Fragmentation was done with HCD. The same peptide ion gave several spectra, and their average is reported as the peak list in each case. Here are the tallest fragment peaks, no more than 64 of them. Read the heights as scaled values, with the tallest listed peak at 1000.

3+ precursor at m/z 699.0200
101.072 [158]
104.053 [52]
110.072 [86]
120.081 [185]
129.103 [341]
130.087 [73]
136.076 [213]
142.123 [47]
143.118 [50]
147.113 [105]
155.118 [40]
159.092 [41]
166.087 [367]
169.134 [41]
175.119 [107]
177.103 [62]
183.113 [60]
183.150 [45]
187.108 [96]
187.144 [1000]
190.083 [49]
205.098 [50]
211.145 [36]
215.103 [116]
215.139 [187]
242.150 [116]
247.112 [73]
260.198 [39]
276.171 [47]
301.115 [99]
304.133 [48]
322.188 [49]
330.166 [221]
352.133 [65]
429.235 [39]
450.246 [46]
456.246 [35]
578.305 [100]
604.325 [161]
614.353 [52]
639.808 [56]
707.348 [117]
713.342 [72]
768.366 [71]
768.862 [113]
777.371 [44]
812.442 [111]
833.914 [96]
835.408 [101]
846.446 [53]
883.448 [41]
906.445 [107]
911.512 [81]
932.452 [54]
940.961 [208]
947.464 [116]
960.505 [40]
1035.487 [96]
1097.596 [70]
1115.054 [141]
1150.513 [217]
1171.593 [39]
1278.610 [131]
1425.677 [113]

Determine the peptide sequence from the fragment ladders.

The precursor sits at m/z 699.0200 with charge 3+, so the neutral mass is 2094.038 Da.

y series, read from the C-terminus, beginning at water plus a proton (19.018):
y1 175.119: +156.101 = R
y2 322.188: +147.069 = F
y3 450.246: +128.058 = Q
y4 578.305: +128.059 = Q
y5 707.348: +129.043 = E
y6 835.408: +128.060 = Q
y7 906.445: +71.037 = A
y8 1035.487: +129.042 = E
y9 1150.513: +115.026 = D
y10 1278.610: +128.097 = K
y11 1425.677: +147.067 = F
MH+ minus the last y ion: 669.37 = unidentified residues

b ladder (N-terminus first), start = proton (1.007):
b2 215.139: +214.132 = possibly L/I + T (order not shown)
b3 330.166: +115.027 = D
b4 429.235: +99.069 = V

Given the precursor mass, the b ion at 429.235 and the y ion at 1425.677 break bonds that are 241.14 apart: possibly L/I + Q (order not shown)

Together the steps give (214.132 Da)DV(241.14 Da)FKDEAQEQQFR, with each open stretch written as its mass.

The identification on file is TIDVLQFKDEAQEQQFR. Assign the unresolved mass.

214.132 = TI (calculated 214.132)
241.14 = LQ (calculated 241.143)
Its calculated mass is 2094.038 Da, and the precursor gives 2094.038.

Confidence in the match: 99%
Explained peaks: 175.119 is y1, 322.188 is y2, 450.246 is y3, 578.305 is y4, 707.348 is y5, 835.408 is y6, 906.445 is y7, 1035.487 is y8, 1150.513 is y9, 1278.610 is y10, 639.808 is y10²⁺, 1425.677 is y11, 713.342 is y11²⁺, 777.371 is y12²⁺, 833.914 is y13²⁺, 883.448 is y14²⁺, 940.961 is y15²⁺, 215.139 is b2, 330.166 is b3, 429.235 is b4, 768.366 is y12-H2O²⁺, 768.862 is y12-NH3²⁺, 932.452 is y15-NH3²⁺, 1171.593 is b10-H2O, 187.144 is a2, 187.108 is internal-DV-CO, 215.103 is internal-DV, 242.150 is internal-LQ, 276.171 is internal-FK, 456.246 is internal-DVLQ, 101.072 is imm Q, 120.081 is imm F